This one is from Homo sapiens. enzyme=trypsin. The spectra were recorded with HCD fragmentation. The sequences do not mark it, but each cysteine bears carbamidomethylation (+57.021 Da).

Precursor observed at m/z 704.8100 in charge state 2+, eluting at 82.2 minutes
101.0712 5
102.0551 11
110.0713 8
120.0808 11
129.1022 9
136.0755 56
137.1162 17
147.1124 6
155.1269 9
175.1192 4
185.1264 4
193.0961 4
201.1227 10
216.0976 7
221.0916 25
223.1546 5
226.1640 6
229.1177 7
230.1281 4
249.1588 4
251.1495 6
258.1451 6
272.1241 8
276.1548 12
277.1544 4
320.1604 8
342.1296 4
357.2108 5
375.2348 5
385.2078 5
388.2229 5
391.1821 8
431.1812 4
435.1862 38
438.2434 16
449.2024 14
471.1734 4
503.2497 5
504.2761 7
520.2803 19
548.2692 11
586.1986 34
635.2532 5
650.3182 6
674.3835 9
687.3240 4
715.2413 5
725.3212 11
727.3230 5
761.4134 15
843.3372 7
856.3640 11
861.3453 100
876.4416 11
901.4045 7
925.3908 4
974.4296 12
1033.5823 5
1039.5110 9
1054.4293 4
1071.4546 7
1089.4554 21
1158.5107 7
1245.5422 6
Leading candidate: YGVDIPEDEN[Deamidated]EK
ID confidence: secure
PTMs: deamidation on N10
Mass error: +0.9 ppm
Share of listed intensity explained: 61%
Backbone bonds with an ion: 9 of 11
Protein match: Interferon-induced GTP-binding protein Mx1 (MX1, P20591)
Residues: 360-371
Species: Homo sapiens
Precursor neutral mass: 1407.605 Da
Order not fixed by the main ion series: P6-E7, D8-E9
Peaks accounted for:
E immonium 102.0551
y1-H2O 129.1022
Y immonium 136.0755
y1 147.1124
a2 193.0961
int DI-CO 201.1227
b2 221.0916
int DI 229.1177
y2-H2O 258.1451
int GVD 272.1241
y2 276.1548
b3 320.1604
int PED 342.1296
int GVDI 385.2078
y3 391.1821
y7(2+) 431.1812
b4 435.1862
int PEDE 471.1734
b5 548.2692
int PEDEN[Deamidated] 586.1986
y5 635.2532
int PEDEN[Deamidated]E 715.2413
y7-H2O 843.3372
y7 861.3453
y8 974.4296
y9-H2O 1071.4546
y9 1089.4554
y11 1245.5422